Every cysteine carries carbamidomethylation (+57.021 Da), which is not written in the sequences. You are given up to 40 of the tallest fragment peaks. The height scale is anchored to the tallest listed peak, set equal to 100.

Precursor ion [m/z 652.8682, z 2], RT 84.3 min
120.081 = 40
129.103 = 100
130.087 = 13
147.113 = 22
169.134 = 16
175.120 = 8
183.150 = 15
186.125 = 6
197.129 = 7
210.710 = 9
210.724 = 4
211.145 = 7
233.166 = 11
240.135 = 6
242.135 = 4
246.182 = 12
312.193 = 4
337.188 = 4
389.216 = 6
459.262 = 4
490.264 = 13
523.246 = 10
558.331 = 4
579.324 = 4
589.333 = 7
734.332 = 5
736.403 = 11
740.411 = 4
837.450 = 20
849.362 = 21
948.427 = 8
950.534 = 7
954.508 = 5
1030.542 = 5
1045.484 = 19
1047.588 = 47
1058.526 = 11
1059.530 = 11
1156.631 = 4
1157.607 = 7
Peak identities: y1 +K 147.113 | y4 +GNA 389.216 | y5 +T 490.264 | y6 +V 589.333 | y7 +F 736.403 | y8 +T 837.450 | y9 +I 950.534 | y10 +P 1047.588 | y1-H2O 129.103 | y1-NH3 130.087 | b2-H2O 240.135 | b3-H2O 337.188 | PIT internal 312.193 | PITF internal 459.262 | PITFV internal 558.331 | F immonium 120.081
Sequences that fit:
1) [+42.0106]-SKPITFVTGNAK, near certain, 99%
Modified residues: acetylation on the N-terminus
Precursor error: +6.3 ppm
Intensity explained: 59%
Cleavages seen: 8 of 11
Protein match: Inosine triphosphate pyrophosphatase (CG8891, Q9VMW7)
Protein positions: 2-13
Species: Drosophila melanogaster
Measured neutral mass: 1303.722 Da
Order not shown by the fragments: S1-K2, G9-A11

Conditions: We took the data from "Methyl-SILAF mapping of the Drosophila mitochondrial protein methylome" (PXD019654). Species of origin: Drosophila melanogaster. Cleavage enzyme: trypsin. Fragmentation used: HCD.